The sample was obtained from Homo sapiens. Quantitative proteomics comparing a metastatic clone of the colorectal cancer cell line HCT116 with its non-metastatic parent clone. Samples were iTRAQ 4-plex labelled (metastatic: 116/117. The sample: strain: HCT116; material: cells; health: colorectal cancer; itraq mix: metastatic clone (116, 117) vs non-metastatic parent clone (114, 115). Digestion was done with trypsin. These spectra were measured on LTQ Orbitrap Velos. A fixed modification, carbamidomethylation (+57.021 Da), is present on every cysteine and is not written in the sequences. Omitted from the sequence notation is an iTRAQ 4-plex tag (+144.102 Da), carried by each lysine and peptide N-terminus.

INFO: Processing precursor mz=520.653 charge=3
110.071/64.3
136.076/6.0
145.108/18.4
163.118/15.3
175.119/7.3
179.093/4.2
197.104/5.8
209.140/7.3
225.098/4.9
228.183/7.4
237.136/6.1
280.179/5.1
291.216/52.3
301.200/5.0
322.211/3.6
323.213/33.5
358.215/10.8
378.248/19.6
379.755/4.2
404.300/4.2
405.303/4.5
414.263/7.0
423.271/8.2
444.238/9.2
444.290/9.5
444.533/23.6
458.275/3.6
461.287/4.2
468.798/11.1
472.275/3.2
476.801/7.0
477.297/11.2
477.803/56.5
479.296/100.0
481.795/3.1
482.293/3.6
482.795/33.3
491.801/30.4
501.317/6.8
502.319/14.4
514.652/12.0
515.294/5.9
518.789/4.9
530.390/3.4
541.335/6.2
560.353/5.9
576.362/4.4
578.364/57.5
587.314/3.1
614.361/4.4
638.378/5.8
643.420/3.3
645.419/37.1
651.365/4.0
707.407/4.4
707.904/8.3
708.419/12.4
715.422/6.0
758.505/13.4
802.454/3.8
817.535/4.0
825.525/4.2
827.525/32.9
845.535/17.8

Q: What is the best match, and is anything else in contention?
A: KIDLSHVTSK 0.99

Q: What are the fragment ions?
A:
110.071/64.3 imm(H)
136.076/6.0 n/a
145.108/18.4 cleaved tag
163.118/15.3 n/a
175.119/7.3 n/a
179.093/4.2 n/a
197.104/5.8 internal SH-CO
209.140/7.3 internal HV-CO
225.098/4.9 internal SH
228.183/7.4 n/a
237.136/6.1 internal HV
280.179/5.1 n/a
291.216/52.3 y1
301.200/5.0 n/a
322.211/3.6 n/a
323.213/33.5 b3++
358.215/10.8 y5++
378.248/19.6 y2
379.755/4.2 b4++
404.300/4.2 n/a
405.303/4.5 n/a
414.263/7.0 b5-H2O++
423.271/8.2 b5++
444.238/9.2 n/a
444.290/9.5 n/a
444.533/23.6 n/a
458.275/3.6 y7++
461.287/4.2 y3-H2O
468.798/11.1 n/a
472.275/3.2 n/a
476.801/7.0 n/a
477.297/11.2 n/a
477.803/56.5 n/a
479.296/100.0 y3
481.795/3.1 n/a
482.293/3.6 n/a
482.795/33.3 b6-H2O++
491.801/30.4 b6++
501.317/6.8 n/a
502.319/14.4 n/a
514.652/12.0 p-H2O+++
515.294/5.9 n/a
518.789/4.9 n/a
530.390/3.4 b2
541.335/6.2 b7++
560.353/5.9 y4-H2O
576.362/4.4 n/a
578.364/57.5 y4
587.314/3.1 n/a
614.361/4.4 n/a
638.378/5.8 n/a
643.420/3.3 n/a
645.419/37.1 b3
651.365/4.0 n/a
707.407/4.4 n/a
707.904/8.3 n/a
708.419/12.4 n/a
715.422/6.0 y5
758.505/13.4 b4
802.454/3.8 y6
817.535/4.0 a5
825.525/4.2 n/a
827.525/32.9 b5-H2O
845.535/17.8 b5

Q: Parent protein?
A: Microtubule-associated protein 2 (MAP2, P11137), residues 1698 to 1707.

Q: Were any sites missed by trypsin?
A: missed=1; after K1.

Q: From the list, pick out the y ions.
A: y1, y2, y3, y4, y5, y6 and y7.

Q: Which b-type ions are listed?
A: b2, b3, b4, b5, b6 and b7.